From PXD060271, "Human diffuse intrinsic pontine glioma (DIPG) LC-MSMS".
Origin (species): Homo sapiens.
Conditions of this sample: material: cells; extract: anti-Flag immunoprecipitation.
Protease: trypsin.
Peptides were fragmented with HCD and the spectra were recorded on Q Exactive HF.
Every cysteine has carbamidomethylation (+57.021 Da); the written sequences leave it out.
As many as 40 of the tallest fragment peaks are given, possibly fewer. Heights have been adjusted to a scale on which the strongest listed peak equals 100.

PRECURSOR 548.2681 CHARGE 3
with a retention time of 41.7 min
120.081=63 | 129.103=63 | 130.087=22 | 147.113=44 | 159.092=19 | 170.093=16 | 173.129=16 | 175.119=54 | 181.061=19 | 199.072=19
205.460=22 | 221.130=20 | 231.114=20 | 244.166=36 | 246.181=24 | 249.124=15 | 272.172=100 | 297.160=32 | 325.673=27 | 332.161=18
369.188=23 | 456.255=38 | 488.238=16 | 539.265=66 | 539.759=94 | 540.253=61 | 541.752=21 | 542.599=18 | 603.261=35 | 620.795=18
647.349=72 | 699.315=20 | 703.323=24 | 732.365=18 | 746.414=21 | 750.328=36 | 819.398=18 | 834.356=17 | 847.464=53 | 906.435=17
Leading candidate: RLADHGSSSGGGWEVK (99%)
Formula: C69H107N23O24
Backbone bonds with an ion: 9 of 15
Protein match: Isoform 5 of RNA-binding protein 10 (RBM10, P98175-5)
Protein's organism: Homo sapiens
Labelled peaks: 147.113 [y1 +K], 246.181 [y2 +V], 732.365 [y7], 819.398 [y8 +S], 906.435 [y9 +S], 456.255 [b4], 297.160 [b5++ +H], 325.673 [b6++ +G], 369.188 [b7++ +S], 541.752 [b12++], 699.315 [b14++ +WE], 129.103 [y1-H2O], 130.087 [y1-NH3], 542.599 [precursor-NH3+++], 159.092 [Imm-W]